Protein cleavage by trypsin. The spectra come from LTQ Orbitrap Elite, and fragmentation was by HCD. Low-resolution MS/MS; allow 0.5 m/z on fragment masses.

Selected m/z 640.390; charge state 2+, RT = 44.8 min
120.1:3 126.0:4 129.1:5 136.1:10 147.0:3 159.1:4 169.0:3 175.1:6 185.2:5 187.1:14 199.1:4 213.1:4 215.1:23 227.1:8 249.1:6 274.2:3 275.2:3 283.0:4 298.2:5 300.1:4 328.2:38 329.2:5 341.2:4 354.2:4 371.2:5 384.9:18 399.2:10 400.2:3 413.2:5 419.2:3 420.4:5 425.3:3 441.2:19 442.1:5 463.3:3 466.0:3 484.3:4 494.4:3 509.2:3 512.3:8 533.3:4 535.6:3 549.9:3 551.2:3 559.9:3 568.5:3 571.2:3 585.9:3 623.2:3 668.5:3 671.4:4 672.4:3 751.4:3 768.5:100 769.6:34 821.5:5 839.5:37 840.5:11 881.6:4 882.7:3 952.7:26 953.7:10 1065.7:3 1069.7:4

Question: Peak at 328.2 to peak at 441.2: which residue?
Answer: The step is 113.0; leucine or isoleucine (L/I) has residue mass 113.1 and matches it.

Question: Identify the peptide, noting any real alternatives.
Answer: DVILAPGVNIIR - very strong

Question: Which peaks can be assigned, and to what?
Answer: y1 at 175.1 | y6 at 671.4 | y7 at 768.5 | y7 2+ at 384.9 | y8 at 839.5 | y8 2+ at 420.4 | y9 at 952.7 | y10 at 1065.7 | y10 2+ at 533.3 | b2 at 215.1 | b3 at 328.2 | b4 at 441.2 | b5 at 512.3 | y8-H2O at 821.5 | b5-H2O at 494.4 | a2 at 187.1 | a3 at 300.1 | a4 at 413.2 | a5 at 484.3 | b4 isotope at 442.1 | y7 isotope at 769.6 | y8 isotope at 840.5 | y9 isotope at 953.7